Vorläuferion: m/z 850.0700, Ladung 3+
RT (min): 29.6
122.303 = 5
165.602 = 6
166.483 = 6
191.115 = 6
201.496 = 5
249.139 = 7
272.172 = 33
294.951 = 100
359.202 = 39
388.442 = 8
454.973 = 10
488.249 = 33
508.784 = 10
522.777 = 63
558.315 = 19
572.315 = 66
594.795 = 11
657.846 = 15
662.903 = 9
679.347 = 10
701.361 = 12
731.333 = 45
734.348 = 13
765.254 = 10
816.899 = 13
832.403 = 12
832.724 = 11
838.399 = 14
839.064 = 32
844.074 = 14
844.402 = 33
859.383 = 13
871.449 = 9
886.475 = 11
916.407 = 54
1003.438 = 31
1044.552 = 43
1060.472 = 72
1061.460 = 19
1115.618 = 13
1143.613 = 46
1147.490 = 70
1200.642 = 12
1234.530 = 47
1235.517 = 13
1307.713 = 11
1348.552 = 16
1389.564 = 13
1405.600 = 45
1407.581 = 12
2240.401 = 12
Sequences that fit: {"KLREVMESAVGNSSGSGQNEESPR": "good"}
Formula: C101H170N34O41S
Theoretical neutral mass: 2547.1983 Da
Precursor error: -4.0 ppm
Bonds covered: 14 of 23
Protein: F-box only protein 28 (FBXO28, Q9NVF7)
Position in protein: 323-346
Organism: Homo sapiens
Residues whose order the peaks leave open: K1-E7, S8-A9, N19-E20, P23-R24
Marked peaks: 1060.472 y10, 1147.490 y11, 572.315 b10++, 522.777 b9++, 916.407 y8, 1234.530 y12, 1143.613 b10, 731.333 y6, 1405.600 y14, 1044.552 b9, 359.202 y3, 488.249 y4, 844.402 p-NH3+++, 272.172 y2, 1003.438 y9, 1348.552 y13, 657.846 b12++, 844.074 p-H2O+++, 859.383 y7, 816.899 b16++, 1115.618 a10, 701.361 b13++, 1200.642 b11, 886.475 b7

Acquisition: The sample derives from Homo sapiens. Proteins were proteolysed with trypsin. Fragmentation technique: HCD.